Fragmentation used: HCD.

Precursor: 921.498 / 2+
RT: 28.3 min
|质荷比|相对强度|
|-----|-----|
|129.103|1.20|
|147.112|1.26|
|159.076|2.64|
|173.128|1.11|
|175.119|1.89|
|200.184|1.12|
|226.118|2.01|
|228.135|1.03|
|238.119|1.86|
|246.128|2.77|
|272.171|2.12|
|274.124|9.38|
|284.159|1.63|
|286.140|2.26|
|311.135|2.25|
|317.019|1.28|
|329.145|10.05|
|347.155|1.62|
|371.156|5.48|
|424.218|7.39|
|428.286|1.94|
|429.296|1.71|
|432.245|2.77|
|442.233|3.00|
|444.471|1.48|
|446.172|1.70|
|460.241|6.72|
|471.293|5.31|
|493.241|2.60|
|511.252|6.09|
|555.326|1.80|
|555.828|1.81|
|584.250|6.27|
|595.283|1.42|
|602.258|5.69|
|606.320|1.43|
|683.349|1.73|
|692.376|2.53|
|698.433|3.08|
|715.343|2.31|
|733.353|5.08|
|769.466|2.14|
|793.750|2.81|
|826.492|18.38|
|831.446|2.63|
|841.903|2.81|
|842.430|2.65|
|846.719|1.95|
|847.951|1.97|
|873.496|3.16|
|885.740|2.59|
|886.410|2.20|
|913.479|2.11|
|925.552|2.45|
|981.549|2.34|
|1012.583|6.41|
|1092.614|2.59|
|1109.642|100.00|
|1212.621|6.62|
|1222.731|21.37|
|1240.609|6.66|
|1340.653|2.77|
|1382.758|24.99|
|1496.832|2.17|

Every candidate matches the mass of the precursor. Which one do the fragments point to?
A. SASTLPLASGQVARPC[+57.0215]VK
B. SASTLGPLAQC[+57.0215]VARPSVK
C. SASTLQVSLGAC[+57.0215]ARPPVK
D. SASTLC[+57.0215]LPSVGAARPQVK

The answer is D. Totals of matched b and y ions: 5 for A, 5 for B, 5 for C and 15 for D.

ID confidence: 0.99
Peak annotations:
  129.103 y1-H2O
  147.112 y1
  159.076 b2
  226.118 internal-PQ
  228.135 internal-QV
  246.128 internal-LC[+57.0215]-CO
  274.124 internal-LC[+57.0215]
  284.159 internal-PSV
  329.145 b4-H2O
  347.155 b4
  432.245 a5
  442.233 b5-H2O
  460.241 b5
  471.293 y4
  555.326 y11 2+
  555.828 y11 2+ iso1
  602.258 b6-H2O
  698.433 y6
  715.343 b7-H2O
  733.353 b7
  769.466 y7
  826.492 y8
  925.552 y9
  1012.583 y10
  1092.614 y11-NH3
  1109.642 y11
  1222.731 y12
  1382.758 y13